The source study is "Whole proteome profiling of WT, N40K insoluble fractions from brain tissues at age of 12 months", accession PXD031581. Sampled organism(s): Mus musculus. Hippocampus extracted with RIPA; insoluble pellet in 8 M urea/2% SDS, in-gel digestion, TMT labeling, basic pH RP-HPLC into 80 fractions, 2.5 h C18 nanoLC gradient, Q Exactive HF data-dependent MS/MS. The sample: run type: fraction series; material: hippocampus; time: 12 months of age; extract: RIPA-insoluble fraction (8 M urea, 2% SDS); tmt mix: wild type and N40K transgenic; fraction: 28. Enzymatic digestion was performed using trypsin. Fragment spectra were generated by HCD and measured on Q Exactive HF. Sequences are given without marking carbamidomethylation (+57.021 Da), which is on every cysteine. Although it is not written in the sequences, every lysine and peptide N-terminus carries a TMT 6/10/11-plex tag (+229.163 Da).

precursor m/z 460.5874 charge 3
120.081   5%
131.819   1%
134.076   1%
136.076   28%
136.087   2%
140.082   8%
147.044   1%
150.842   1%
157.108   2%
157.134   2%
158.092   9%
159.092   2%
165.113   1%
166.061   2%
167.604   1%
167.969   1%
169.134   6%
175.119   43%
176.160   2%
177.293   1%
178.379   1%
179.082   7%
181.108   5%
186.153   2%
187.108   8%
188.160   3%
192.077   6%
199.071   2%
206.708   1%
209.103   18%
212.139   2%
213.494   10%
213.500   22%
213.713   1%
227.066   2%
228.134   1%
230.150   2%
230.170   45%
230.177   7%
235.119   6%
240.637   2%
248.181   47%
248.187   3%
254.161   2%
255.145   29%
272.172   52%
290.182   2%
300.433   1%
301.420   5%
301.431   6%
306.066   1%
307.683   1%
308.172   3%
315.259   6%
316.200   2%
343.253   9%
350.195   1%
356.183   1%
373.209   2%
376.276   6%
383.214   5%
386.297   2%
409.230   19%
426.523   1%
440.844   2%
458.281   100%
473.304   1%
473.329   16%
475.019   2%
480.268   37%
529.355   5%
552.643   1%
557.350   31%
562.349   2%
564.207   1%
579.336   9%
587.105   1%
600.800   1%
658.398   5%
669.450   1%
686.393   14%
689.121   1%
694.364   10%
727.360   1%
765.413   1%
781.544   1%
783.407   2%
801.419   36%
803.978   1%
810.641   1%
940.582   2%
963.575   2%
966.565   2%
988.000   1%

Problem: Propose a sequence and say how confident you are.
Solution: LDVEDVAHPR
Chance of being right: 99%

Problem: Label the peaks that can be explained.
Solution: 175.12 [y1 +R], 272.17 [y2 +P], 409.23 [y3 +H], 480.27 [y4 +A], 240.64 [y4++], 579.34 [y5 +V], 694.36 [y6 +D], 343.25 [b1 +L], 458.28 [b2 +D], 557.35 [b3 +V], 686.39 [b4 +E], 801.42 [b5 +D], 157.11 [y1-H2O], 158.09 [y1-NH3], 254.16 [y2-H2O], 255.15 [y2-NH3], 783.41 [b5-H2O], 315.26 [a1], 529.36 [a3], 658.40 [a4], 181.11 [internal-AH-CO], 209.10 [internal-AH], 235.12 [internal-HP], 308.17 [internal-VAH], 230.17 [cleaved tag]

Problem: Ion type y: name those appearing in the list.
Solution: y1, y2, y3, y4, y5 and y6.